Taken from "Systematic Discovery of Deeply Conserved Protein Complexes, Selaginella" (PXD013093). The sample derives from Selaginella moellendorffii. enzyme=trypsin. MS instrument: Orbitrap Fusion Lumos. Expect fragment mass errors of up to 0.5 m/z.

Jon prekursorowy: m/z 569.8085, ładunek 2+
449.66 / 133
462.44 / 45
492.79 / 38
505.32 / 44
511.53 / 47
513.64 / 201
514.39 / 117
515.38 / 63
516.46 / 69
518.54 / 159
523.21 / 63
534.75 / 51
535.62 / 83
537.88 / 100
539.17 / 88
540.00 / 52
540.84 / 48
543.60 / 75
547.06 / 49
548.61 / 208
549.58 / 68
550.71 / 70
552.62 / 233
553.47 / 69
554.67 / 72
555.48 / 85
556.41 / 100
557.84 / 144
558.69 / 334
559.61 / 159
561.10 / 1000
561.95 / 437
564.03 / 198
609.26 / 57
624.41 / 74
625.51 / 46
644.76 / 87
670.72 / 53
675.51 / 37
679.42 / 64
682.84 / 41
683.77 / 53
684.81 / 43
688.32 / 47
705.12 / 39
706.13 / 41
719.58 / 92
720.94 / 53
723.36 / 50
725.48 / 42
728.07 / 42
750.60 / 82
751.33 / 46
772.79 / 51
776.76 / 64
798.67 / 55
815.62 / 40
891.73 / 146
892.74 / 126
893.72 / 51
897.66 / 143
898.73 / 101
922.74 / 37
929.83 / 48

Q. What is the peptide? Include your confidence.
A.
#1 IPISHEVDTK: confident, 98%

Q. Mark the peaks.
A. 561.10 = parent-H2O^2